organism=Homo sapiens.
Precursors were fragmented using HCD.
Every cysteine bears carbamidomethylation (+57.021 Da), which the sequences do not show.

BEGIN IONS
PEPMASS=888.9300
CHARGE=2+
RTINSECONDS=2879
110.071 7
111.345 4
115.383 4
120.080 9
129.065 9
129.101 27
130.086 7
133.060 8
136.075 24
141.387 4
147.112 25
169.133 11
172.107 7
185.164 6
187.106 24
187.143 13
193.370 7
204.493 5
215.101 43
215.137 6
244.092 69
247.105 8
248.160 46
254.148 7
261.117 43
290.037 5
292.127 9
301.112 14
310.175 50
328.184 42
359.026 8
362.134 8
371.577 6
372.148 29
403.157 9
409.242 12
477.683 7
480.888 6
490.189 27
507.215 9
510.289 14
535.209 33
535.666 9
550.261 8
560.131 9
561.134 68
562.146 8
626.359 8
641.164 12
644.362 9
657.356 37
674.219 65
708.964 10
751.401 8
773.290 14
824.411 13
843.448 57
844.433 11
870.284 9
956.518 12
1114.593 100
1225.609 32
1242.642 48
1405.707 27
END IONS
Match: AGDQYQGTIWFTVYK 99%
Modifications: none | Chemical formula: C84H117N19O24 | Error: -3.6 ppm | Cleavages seen: 11 of 14 | Protein match: 5'-nucleotidase (NT5E, P21589) | Residues the ladder does not order: A1-G2, G7-T8, I9-W10
Peaks accounted for: 1114.593 y9; 244.092 b3; 310.175 y2; 1242.642 y10; 657.356 y5; 535.209 b5; 1225.609 y10-NH3; 372.148 b4; 1405.707 y11; 129.101 y1-H2O; 147.112 y1; 136.075 immonium Y; 510.289 y4; 301.112 internal GDQ; 187.143 internal TI-CO; 956.518 y7; 409.242 y3; 292.127 internal QY; 129.065 b2; 120.080 immonium F; 507.215 a5; 130.086 y1-NH3; 215.137 internal TI